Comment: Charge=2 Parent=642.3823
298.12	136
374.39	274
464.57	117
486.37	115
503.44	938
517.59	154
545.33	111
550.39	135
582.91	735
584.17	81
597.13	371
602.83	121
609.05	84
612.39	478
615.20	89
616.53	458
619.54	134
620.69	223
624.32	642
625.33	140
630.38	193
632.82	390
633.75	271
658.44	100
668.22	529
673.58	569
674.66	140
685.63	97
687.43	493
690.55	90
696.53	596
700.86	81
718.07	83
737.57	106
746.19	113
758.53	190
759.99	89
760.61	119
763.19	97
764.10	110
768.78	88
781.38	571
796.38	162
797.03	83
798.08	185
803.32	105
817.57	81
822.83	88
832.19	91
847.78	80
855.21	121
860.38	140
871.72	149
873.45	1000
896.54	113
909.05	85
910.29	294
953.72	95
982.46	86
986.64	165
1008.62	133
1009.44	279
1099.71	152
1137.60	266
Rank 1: IALLDAAIEVQK
Conf.: secure
Elemental formula: C58H102N14O18 | Error: +0.3 ppm | Matched intensity: 41% | Bond coverage: 10 of 11 | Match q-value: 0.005 | Order not shown by the fragments: I1-A2
Fragment annotation: 298.12 (b3), 374.39 (y3), 503.44 (y4), 550.39 (y10^2), 597.13 (b6), 616.53 (y5), 668.22 (b7), 687.43 (y6), 758.53 (y7), 781.38 (b8), 873.45 (y8), 986.64 (y9), 1009.44 (b10), 1099.71 (y10), 1137.60 (b11)

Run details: Sample species: Methanomassiliicoccus luminyensis B10. Experimental condition: strain: B10 (DSM 25720); material: cell pellet; medium: Mpt1 medium with 16.7 mM trimethylamine; setting: anoxic batch culture, H2/CO2 80:20, 37 °C, dark; time: early exponential growth phase; extract: whole-cell protein, SDS-PAGE in-gel digest. The proteins had been digested by trypsin. Spectra were acquired by CID fragmentation; the instrument was LTQ Orbitrap. MS2 resolution: low (0.5 m/z tolerance).